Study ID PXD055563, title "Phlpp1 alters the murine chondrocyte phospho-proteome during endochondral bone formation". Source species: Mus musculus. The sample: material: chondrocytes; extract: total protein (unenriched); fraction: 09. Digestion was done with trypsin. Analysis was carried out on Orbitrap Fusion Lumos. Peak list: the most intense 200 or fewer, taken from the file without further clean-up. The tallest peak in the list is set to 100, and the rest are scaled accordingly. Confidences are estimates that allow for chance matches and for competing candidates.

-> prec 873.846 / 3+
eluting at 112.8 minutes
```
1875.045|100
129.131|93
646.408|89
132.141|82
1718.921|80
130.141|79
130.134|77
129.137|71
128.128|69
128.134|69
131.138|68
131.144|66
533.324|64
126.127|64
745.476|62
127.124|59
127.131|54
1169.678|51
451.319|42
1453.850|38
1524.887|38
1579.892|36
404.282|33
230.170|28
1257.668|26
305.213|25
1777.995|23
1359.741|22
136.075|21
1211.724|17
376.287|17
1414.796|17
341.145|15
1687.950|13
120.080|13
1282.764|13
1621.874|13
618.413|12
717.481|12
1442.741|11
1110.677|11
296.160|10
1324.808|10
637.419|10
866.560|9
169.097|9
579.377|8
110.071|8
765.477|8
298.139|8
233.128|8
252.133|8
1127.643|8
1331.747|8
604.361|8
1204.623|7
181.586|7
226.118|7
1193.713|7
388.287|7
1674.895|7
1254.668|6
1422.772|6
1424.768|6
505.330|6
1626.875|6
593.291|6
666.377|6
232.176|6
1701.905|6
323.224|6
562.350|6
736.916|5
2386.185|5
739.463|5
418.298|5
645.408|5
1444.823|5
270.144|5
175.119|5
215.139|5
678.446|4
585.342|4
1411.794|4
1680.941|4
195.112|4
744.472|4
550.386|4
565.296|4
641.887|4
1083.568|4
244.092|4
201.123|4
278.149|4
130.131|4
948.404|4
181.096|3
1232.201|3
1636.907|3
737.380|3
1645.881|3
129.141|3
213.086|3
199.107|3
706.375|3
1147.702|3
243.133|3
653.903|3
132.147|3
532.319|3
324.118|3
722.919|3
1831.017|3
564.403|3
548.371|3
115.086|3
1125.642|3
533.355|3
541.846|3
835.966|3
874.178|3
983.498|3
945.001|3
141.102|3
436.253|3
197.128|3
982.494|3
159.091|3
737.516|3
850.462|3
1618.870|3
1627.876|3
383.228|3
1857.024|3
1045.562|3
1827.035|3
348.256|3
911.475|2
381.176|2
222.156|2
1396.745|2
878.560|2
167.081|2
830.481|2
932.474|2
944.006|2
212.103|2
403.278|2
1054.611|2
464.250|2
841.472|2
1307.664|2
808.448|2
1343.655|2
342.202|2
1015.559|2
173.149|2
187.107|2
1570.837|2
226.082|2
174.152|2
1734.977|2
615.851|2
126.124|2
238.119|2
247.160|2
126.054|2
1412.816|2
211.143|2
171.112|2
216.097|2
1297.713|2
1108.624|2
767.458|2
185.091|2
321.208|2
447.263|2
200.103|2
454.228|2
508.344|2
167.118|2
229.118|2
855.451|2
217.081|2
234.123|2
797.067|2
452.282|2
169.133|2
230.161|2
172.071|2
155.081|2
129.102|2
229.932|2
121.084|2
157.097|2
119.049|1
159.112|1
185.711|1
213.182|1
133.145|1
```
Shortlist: no reliable match